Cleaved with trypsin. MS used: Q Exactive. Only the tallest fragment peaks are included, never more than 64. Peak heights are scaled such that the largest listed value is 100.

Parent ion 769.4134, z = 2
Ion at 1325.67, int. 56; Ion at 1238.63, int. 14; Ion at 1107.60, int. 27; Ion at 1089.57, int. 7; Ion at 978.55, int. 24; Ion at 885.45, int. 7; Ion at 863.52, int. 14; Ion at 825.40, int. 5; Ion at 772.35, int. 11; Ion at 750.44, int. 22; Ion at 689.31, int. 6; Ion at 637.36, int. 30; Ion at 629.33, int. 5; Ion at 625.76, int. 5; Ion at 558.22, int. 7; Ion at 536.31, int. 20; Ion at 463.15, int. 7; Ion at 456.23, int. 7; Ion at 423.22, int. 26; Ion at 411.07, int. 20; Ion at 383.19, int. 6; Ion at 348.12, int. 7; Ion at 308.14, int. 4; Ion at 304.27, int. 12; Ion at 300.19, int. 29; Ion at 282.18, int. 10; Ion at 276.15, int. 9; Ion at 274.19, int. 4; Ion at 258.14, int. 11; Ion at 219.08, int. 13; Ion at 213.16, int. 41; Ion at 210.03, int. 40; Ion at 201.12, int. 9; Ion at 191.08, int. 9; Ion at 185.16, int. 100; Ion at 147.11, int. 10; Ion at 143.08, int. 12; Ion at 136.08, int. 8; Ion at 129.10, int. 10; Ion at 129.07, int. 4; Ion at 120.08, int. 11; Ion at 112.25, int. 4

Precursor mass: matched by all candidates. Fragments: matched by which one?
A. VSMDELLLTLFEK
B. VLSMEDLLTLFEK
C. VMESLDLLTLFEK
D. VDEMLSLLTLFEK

Choice B, VLSMEDLLTLFEK. Ion matches (b and y): 7 for A, 13 for B, 8 for C and 7 for D.

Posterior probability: 0.99
Ions assigned: y1 147.11; y2 276.15; y3 423.22; y4 536.31; y5 637.36; y6 750.44; y7 863.52; y8 978.55; y9 1107.60; y10 1238.63; y11 1325.67; b2 213.16; b3 300.19; y1-H2O 129.10; y2-H2O 258.14; y9-H2O 1089.57; b3-H2O 282.18; a2 185.16; int. SM-CO 191.08; int. LS 201.12; int. SM 219.08; int. SME 348.12; int. SMED 463.15; immonium F 120.08